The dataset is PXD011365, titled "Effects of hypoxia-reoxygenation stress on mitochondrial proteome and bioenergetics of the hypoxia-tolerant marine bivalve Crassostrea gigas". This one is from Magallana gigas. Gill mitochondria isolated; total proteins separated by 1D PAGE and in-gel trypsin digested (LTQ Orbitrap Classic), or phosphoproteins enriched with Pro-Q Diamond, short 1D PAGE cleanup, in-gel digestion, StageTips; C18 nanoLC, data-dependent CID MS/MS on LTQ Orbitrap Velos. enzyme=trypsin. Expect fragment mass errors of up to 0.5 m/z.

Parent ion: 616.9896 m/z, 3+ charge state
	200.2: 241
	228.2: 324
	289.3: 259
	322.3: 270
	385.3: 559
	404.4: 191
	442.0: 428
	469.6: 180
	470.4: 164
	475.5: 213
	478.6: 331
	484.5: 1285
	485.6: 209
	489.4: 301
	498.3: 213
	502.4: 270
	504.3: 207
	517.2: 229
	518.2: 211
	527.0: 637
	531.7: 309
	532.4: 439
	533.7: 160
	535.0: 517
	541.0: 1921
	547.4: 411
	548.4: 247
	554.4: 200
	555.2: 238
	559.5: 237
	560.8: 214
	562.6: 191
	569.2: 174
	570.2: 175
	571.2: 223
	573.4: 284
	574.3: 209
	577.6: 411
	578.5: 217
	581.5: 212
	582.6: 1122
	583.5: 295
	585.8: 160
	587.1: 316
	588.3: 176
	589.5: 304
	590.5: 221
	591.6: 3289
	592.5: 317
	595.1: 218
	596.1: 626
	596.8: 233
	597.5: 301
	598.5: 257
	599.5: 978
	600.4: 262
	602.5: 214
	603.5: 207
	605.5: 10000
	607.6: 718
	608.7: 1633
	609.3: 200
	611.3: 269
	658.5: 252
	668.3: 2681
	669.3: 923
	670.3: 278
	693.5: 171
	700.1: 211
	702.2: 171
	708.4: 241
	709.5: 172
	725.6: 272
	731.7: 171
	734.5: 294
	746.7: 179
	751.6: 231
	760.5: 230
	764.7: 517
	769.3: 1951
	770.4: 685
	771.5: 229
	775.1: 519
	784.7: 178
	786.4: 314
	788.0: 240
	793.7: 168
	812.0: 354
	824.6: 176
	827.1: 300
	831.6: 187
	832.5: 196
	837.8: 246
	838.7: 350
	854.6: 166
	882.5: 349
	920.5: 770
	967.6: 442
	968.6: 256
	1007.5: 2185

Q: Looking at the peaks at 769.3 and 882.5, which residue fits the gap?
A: Here the gap is 113.2, a match for leucine or isoleucine (L/I) with its residue mass of 113.1.

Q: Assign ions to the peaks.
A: 322.3 y2 +M(ox)R; 668.3 y5 +GC(cam)E; 769.3 y6 +T; 882.5 y7 +L; 725.6 b6; 967.6 b8 +EL; 484.5 b8^2+; 541.0 b9^2+ +L; 591.6 b10^2+ +T; 582.6 b10-H2O^2+; 669.3 y5 iso1; 770.4 y6 iso1; 968.6 b8 iso1

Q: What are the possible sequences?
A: QKIEILELLTGC(cam)EM(ox)R
Certainty: confident

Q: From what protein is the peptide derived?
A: Phospholipid scramblase (CGI_10006166, K1PNC5), residues 223 to 237 (other genes whose proteins hold it: 4).

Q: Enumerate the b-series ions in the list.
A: b6, b8, b9 and b10.